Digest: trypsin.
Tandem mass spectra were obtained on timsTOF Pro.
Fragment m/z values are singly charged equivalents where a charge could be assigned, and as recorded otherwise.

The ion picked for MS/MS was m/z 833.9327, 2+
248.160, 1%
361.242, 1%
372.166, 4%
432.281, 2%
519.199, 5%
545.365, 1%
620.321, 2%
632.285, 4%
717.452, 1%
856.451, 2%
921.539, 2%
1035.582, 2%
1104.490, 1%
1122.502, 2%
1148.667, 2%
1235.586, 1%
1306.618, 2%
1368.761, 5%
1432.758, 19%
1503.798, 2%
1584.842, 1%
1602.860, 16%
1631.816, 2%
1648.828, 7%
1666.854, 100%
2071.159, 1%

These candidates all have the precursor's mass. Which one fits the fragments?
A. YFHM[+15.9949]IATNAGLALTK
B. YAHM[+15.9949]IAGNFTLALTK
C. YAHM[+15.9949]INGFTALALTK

YAHM[+15.9949]INGFTALALTK, candidate C. Matched b and y ions: 8 for A, 14 for B and 16 for C.

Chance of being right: 99%
Identified fragments: 248.160 (y2), 361.242 (y3), 432.281 (y4), 545.365 (y5), 717.452 (y7), 921.539 (y9), 1035.582 (y10), 1148.667 (y11), 1432.758 (y13), 1503.798 (y14), 372.166 (b3), 519.199 (b4), 632.285 (b5), 1122.502 (b10), 1235.586 (b11), 1306.618 (b12), 1368.761 (y13-CH4SO), 1104.490 (b10-H2O), 1666.854 (precursor)